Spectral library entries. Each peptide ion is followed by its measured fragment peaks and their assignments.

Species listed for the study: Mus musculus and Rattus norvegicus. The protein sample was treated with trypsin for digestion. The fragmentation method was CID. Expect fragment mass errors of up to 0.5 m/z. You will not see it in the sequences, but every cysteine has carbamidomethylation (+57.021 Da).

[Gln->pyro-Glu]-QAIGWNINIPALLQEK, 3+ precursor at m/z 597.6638
• [200.4:70]
• [228.1:74]
• [244.0:70]
• [342.1:100]
• [353.2:149] [b_4]
• [399.6:526]
• [400.3:394]
• [438.5:168]
• [455.2:199]
• [483.3:78]
• [485.2:78]
• [497.6:121] [b_9++]
• [501.5:62]
• [503.4:142]
• [511.3:139] [a_5]
• [524.0:111]
• [527.2:71]
• [537.2:133]
• [539.2:452] [b_5]
• [540.2:141] [b_5 isotope]
• [545.0:65]
• [549.2:88]
• [559.2:120]
• [566.9:274]
• [570.1:233] [y_10++]
• [571.4:353]
• [617.7:64]
• [623.3:75]
• [624.7:85]
• [625.7:73]
• [626.8:413] [y_11++]
• [627.4:170]
• [630.5:108] [y_5]
• [631.4:86]
• [653.1:78]
• [662.6:63]
• [680.6:149]
• [689.2:186]
• [690.2:77]
• [690.8:141]
• [697.3:78]
• [698.4:105]
• [702.4:96]
• [709.3:70]
• [720.1:303] [y_12++]
• [737.1:87]
• [748.7:487] [y_13++]
• [766.5:154] [b_7]
• [785.6:62]
• [792.4:80]
• [798.5:999] [y_7]
• [799.5:340] [y_7 isotope]
• [805.3:87] [y_14++]
• [813.4:65]
• [823.6:70]
• [837.7:220]
• [840.0:66]
• [863.5:90]
• [880.5:94] [b_8]
• [908.8:90]
• [911.7:99]
• [993.5:336] [b_9]
• [994.5:174] [b_9 isotope]
• [1025.6:74] [y_9]
Probability: 99%

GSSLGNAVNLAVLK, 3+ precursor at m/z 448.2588
• [145.1:17] [b_2]
• [201.1:26]
• [214.2:17]
• [232.2:22] [b_3]
• [260.2:37] [y_2]
• [262.7:49]
• [285.3:28]
• [294.2:21] [b_7++]
• [299.1:22]
• [303.0:29]
• [311.7:59]
• [317.1:28]
• [320.6:35]
• [321.3:38]
• [325.6:232]
• [326.2:16]
• [327.2:45] [b_4-H2O]
• [329.4:155] [y_6++]
• [334.6:101]
• [342.3:18]
• [343.7:76]
• [345.3:45] [b_4]
• [359.3:91] [y_3]
• [376.3:28]
• [378.8:28] [y_7++]
• [382.7:39]
• [388.3:36]
• [392.8:17]
• [394.2:91]
• [400.5:18]
• [403.3:23]
• [404.0:18]
• [408.3:21]
• [412.1:40]
• [414.3:95] [y_8++]
• [416.4:50]
• [482.4:19]
• [490.9:41]
• [492.7:25] [b_11++]
• [499.7:127] [y_10++]
• [516.3:36] [b_6]
• [524.4:18]
• [533.4:15]
• [539.4:39]
• [542.3:25] [b_12++]
• [543.4:107] [y_5]
• [551.2:237]
• [552.2:24]
• [556.4:41] [y_11++]
• [569.3:72] [b_7-H2O]
• [570.4:130]
• [587.3:135] [b_7]
• [590.9:15]
• [599.0:23]
• [599.8:185] [y_12++]
• [640.5:41] [y_6-NH3]
• [650.3:44]
• [657.5:999] [y_6]
• [666.4:35]
• [667.4:41]
• [669.4:18]
• [686.4:15] [b_8]
• [756.5:43] [y_7]
• [800.5:23] [b_9]
Probability: 99%

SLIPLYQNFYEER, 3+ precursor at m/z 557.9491
• [173.0:45]
• [201.0:63] [b_2]
• [269.1:37]
• [304.2:35] [y_2]
• [314.2:98] [b_3]
• [341.3:71]
• [418.4:61]
• [428.9:35]
• [433.2:78] [y_3]
• [438.6:51]
• [452.3:34]
• [459.2:28]
• [465.1:31]
• [478.5:33]
• [484.6:52]
• [487.1:40]
• [493.2:71] [y_7++]
• [496.4:30]
• [498.2:38]
• [512.0:38]
• [516.3:28]
• [521.5:34]
• [524.4:64]
• [526.9:29]
• [530.2:58]
• [531.2:172]
• [532.3:88]
• [564.2:28]
• [570.4:54]
• [574.7:35] [y_8++]
• [584.4:30]
• [593.5:37]
• [596.2:275] [y_4]
• [627.1:30]
• [630.4:54]
• [631.5:52]
• [633.4:77]
• [651.2:31]
• [662.7:28]
• [667.3:31]
• [668.1:29]
• [669.2:55]
• [671.1:273] [y_10-H2O++ or y_10-NH3++]
• [679.8:999] [y_10++]
• [680.4:87]
• [687.4:68] [b_6]
• [694.6:36]
• [697.4:52]
• [698.5:50]
• [699.6:43]
• [725.0:42]
• [727.8:36]
• [735.4:72]
• [736.4:148] [y_11++]
• [742.7:47]
• [743.3:85] [y_5]
• [763.2:65]
• [786.5:61]
• [797.4:30]
• [798.2:34]
• [857.3:60] [y_6]
• [873.6:30]
• [874.6:44]
• [929.5:33] [b_8]
Probability: 99%

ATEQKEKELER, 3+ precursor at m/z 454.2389
• [145.1:56] [a_2]
• [155.1:59]
• [175.1:96] [y_1]
• [240.2:62]
• [243.8:54]
• [284.2:81] [b_3-H2O]
• [299.1:64]
• [304.2:56] [y_2]
• [337.7:73]
• [348.3:57]
• [370.3:66]
• [372.9:85]
• [385.2:96]
• [390.9:150]
• [393.4:65]
• [399.0:63]
• [400.1:59]
• [402.2:50]
• [405.3:53]
• [412.6:66]
• [417.3:250] [y_3]
• [418.3:86] [y_3 isotope]
• [419.0:101]
• [421.5:89]
• [422.4:53]
• [423.5:99]
• [424.4:150]
• [425.2:61]
• [426.2:60]
• [427.7:520]
• [428.5:111]
• [430.5:456]
• [456.3:52]
• [466.2:126] [y_7++]
• [497.3:55]
• [502.0:57]
• [513.1:62]
• [514.4:105]
• [521.6:534]
• [527.4:58]
• [530.2:277]
• [539.6:83]
• [544.4:58]
• [546.4:253] [y_4]
• [548.9:92]
• [550.1:72]
• [563.2:61]
• [567.3:57]
• [568.5:57]
• [577.3:79]
• [585.7:805]
• [586.4:301]
• [588.8:51]
• [593.7:89]
• [594.9:999] [y_9++]
• [615.3:52]
• [616.4:106]
• [617.5:85]
• [625.0:57]
• [627.9:54]
• [641.5:79]
• [645.6:386] [y_10++]
• [650.5:470]
• [674.5:54] [y_5]
Probability: 99%

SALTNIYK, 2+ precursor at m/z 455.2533
• [131.0:44] [a_2]
• [147.1:27] [y_1]
• [159.1:156] [b_2]
• [175.1:23]
• [227.1:62]
• [272.2:79] [b_3]
• [286.0:31]
• [304.2:25]
• [310.2:91] [y_2]
• [324.3:51]
• [334.1:61]
• [337.4:20]
• [342.1:133]
• [355.2:23] [b_4-H2O]
• [367.2:153] [y_6-H2O++]
• [373.3:46] [b_4]
• [376.2:321] [y_6++]
• [379.9:37]
• [390.6:41]
• [398.5:59]
• [400.5:23]
• [401.9:104]
• [402.8:77]
• [409.5:59]
• [410.2:31]
• [411.4:76]
• [414.2:21]
• [415.5:32]
• [416.5:42]
• [418.4:21]
• [419.4:24]
• [420.4:21]
• [421.6:27]
• [422.6:68]
• [423.3:100] [y_3]
• [424.6:64]
• [425.3:37]
• [427.3:73]
• [428.2:22]
• [428.9:36]
• [430.5:30]
• [431.6:68]
• [432.3:34]
• [478.0:22]
• [503.4:20]
• [510.5:32]
• [537.3:158] [y_4]
• [553.4:23]
• [565.4:20]
• [568.1:23]
• [576.3:116]
• [582.4:23] [b_6-H2O]
• [583.4:34] [b_6-NH3]
• [600.4:46] [b_6]
• [638.4:597] [y_5]
• [639.2:21] [y_5 isotope]
• [648.3:41]
• [649.4:35]
• [733.4:104] [y_6-H2O]
• [745.5:36] [b_7-H2O]
• [751.5:999] [y_6]
• [763.4:37] [b_7]
• [822.5:22] [y_7]
• [870.6:32]
Probability: 99%